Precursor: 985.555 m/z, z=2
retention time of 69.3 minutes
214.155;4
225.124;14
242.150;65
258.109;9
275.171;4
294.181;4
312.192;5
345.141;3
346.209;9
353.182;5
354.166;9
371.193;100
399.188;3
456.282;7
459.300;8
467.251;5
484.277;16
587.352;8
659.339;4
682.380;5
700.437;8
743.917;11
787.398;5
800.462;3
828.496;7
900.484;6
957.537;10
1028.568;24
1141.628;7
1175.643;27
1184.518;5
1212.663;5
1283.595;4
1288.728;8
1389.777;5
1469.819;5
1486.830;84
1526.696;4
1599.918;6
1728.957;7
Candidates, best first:
- LQELPTLFAEQLQLAQK (0.99)
Modifications: none | Theoretical neutral mass: 1969.0884 Da | Matched intensity: 89% | Neutral mass: 1969.095 Da | Order not shown by the fragments: L1-Q2, Q13-L14, Q16-K17
Fragment assignments: 275.171 = y2, 346.209 = y3, 587.352 = y5, 700.437 = y6, 828.496 = y7, 957.537 = y8, 1028.568 = y9, 1175.643 = y10, 1288.728 = y11, 1389.777 = y12, 1486.830 = y13, 743.917 = y13^2+, 1599.918 = y14, 800.462 = y14^2+, 1728.957 = y15, 242.150 = b2, 371.193 = b3, 484.277 = b4, 682.380 = b6, 225.124 = b2-17, 353.182 = b3-18, 354.166 = b3-17, 467.251 = b4-17, 214.155 = a2, 456.282 = a4, 258.109 = QE internal, 294.181 = LPT-18 internal, 312.192 = LPT internal, 659.339 = PTLFAE internal

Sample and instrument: The sample originates from Photorhabdus laumondii. The digest was prepared with trypsin. Recorded on Q Exactive.